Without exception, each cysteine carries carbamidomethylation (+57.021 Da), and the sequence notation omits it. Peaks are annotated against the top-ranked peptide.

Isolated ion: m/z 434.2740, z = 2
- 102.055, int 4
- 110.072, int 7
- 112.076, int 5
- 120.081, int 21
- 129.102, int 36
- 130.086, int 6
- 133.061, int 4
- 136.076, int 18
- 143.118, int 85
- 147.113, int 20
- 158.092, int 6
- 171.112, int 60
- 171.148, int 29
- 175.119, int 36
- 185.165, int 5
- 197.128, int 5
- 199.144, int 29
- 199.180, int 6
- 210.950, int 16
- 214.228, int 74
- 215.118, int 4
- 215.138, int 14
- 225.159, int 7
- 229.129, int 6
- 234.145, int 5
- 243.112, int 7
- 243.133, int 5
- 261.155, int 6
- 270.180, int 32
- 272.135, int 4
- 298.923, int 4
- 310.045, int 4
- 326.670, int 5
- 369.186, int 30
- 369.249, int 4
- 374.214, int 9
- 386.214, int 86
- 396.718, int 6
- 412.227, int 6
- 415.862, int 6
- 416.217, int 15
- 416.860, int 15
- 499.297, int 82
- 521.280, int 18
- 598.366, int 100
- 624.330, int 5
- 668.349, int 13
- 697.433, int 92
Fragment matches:
143.118 → a2
158.092 → y1-NH3
171.112 → b2
171.148 → internal VV-CO
175.119 → y1
199.144 → internal VV
270.180 → b3
272.135 → y2-NH3
369.186 → y3-NH3
369.249 → b4
386.214 → y3
499.297 → y4
598.366 → y5
697.433 → y6
ID: AVVVIPNR, 0.99
PTMs: none
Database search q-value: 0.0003
Observed mass: 866.533 Da
Order not shown by the fragments: A1-V2, P6-N7

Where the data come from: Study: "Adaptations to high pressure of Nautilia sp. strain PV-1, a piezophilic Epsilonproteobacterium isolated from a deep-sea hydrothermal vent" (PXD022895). The sample derives from Nautilia sp. PV-1. The sample: strain: PV-1; material: cells; genome: NZ_CP026530. Protease: trypsin. MS instrument: Q Exactive HF.